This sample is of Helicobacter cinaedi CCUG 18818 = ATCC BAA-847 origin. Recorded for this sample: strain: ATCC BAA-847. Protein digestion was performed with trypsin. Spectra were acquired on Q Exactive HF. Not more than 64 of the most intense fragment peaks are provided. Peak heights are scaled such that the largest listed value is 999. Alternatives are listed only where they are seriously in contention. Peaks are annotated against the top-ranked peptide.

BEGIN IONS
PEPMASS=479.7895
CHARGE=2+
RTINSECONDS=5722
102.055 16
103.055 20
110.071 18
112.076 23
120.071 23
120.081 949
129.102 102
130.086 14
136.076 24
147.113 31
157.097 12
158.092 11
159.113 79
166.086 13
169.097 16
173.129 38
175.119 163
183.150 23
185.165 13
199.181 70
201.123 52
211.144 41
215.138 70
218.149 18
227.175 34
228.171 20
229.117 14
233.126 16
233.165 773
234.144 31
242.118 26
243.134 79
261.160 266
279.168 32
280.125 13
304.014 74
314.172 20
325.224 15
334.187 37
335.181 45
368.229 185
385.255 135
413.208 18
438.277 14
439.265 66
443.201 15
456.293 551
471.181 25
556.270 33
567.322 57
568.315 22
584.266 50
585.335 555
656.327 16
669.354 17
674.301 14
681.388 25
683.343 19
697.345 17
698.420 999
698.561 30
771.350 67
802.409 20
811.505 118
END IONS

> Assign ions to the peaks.
102.055 (immonium E), 120.081 (immonium F), 158.092 (y_1-NH3), 169.097 (internal-AP), 175.119 (y_1), 183.150 (internal-PL-CO), 199.181 (internal-LL-CO), 211.144 (internal-PL), 215.138 (internal-LE-CO), 227.175 (internal-LL), 233.165 (a_2), 243.134 (internal-LE), 261.160 (b_2), 314.172 (internal-LEA), 368.229 (y_3-NH3), 385.255 (y_3), 439.265 (y_4-NH3), 456.293 (y_4), 567.322 (y_5-H2O), 585.335 (y_5), 681.388 (y_6-NH3), 698.420 (y_6), 811.505 (y_7)

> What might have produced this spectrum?
  FLLEAPLR 99%

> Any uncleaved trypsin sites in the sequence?
None.

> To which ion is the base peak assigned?
The peak at m/z 698.420 is assigned to y_6, which represents the last 6 residues (LEAPLR), charge 1+.

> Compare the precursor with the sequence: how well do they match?
-0.3 ppm, based on a calculated m/z of 479.7897.

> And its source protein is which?
Uncharacterized protein (HCBAA847_2127, A0AAI8QI24), residues 132 to 139.